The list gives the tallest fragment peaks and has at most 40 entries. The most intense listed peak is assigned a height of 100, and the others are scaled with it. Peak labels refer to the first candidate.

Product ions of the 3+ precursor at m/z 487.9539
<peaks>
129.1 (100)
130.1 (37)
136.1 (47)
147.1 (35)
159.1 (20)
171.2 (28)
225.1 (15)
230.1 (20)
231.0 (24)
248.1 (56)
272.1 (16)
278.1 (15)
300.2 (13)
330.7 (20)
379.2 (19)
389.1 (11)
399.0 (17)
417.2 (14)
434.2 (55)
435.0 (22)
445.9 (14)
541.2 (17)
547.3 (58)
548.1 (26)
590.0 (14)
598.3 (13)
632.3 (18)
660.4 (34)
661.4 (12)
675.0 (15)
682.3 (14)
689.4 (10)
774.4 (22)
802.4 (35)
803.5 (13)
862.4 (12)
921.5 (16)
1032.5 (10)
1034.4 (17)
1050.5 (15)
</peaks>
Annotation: 147.1 y1 +K, 248.1 y2 +T, 434.2 y3 +W, 547.3 y4 +L, 660.4 y5 +I, 330.7 y5^2+, 774.4 y6 +N, 921.5 y7 +F, 1050.5 y8 +E, 590.0 y9^2+ +K, 675.0 y11^2+ +GL, 171.2 b2 +LG, 541.2 b5 +LKE, 802.4 b7 +FN, 129.1 y1-H2O, 230.1 y2-H2O, 231.0 y2-NH3, 417.2 y3-NH3, 1032.5 y8-H2O, 159.1 W immonium, 548.1 y4 isotope, 661.4 y5 isotope, 803.5 b7 isotope
Shortlist:
  LGLKEFNILWTK (prob. 99%)
Mods: none
Calculated monoisotopic mass: 1460.8391 Da
Precursor mass error: +0.5 ppm
Bonds covered: 11 of 11
Observed mass: 1460.840 Da

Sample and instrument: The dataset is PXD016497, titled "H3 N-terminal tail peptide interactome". The biological material was derived from Xenopus laevis. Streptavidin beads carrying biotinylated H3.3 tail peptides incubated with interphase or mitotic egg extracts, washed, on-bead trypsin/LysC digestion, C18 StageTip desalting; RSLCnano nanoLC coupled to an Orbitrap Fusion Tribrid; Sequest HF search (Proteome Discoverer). Recorded for this sample: material: egg extract; extract: biotinylated H3.3 N-terminal tail peptide pull-down, streptavidin beads. Peptides were generated by digestion with trypsin. Ions fragmented via HCD. Fragment tolerance: 0.5 m/z.